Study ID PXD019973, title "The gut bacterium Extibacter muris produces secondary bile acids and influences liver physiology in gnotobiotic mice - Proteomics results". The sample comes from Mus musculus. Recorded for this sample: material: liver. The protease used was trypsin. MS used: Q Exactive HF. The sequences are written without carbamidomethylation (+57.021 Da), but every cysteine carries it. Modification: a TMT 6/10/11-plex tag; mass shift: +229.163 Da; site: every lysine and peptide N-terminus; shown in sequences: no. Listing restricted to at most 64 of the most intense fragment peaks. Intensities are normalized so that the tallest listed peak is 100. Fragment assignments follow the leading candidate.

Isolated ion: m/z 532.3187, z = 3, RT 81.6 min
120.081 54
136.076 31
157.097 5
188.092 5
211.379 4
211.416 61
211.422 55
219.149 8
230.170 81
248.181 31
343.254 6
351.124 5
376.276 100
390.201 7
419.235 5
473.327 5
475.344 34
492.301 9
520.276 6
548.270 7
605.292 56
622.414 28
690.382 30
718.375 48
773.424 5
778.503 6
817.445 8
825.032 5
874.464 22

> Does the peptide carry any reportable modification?
No modifications to list.

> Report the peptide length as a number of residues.
The peptide has 11 residues.

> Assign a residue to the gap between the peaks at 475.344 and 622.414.
Measured gap 147.070 versus residue mass 147.068: a match to phenylalanine (F).

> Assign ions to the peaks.
y1 = 376.28, y2 = 475.34, y3 = 622.41, y5 = 778.50, b1 = 390.20, b3 = 548.27, b4 = 605.29, b5 = 718.38, b6 = 817.45, b7 = 874.46, a3 = 520.28, a5 = 690.38, internal VG = 157.10, F immonium = 120.08, cleaved tag = 230.17

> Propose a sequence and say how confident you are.
CGTGIVGVFVK 0.99

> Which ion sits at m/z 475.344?
What appears at m/z 475.344 is y2, namely the last 2 residues (VK), charge 1+.

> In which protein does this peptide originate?
PDZ and LIM domain protein 1 (Pdlim1, O70400), residues 261 to 271.